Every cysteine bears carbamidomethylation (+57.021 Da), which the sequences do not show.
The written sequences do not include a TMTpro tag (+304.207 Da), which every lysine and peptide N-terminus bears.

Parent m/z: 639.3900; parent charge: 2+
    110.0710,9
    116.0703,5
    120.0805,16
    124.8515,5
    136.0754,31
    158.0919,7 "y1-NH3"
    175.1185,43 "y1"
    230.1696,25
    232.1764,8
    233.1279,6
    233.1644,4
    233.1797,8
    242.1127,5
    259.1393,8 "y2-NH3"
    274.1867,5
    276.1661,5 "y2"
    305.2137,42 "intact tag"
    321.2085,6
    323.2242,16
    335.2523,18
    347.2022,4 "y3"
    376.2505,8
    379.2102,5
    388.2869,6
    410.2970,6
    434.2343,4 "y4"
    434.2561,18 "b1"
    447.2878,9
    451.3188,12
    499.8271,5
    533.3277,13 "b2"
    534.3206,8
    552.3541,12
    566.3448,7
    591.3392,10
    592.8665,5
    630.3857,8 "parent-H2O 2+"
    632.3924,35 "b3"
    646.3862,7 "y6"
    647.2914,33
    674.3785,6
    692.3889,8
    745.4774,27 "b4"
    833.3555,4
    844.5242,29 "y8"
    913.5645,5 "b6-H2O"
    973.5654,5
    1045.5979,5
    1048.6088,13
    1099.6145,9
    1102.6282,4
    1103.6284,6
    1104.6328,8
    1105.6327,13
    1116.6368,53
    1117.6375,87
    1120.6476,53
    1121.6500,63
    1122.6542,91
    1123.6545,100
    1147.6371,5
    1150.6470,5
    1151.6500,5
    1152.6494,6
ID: EVVIVSATR
ID confidence: near certain, 99%
Mods: only the fixed ones; Calculated mass: 1276.7675 Da; Precursor mass error: -1.6 ppm; Share of listed intensity explained: 23%; Backbone bonds with an ion: 8 of 8; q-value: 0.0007; From protein: Acetyl-CoA acetyltransferase, mitochondrial (ACAT1, P24752); Position in protein: 41-49; Species: Homo sapiens; Precursor neutral mass: 1276.765 Da; Stretches of unproven order: none

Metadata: In terms of species, the sample is from Homo sapiens. Proteolysis: trypsin. Fragment spectra were generated by HCD and measured on Orbitrap Exploris 480.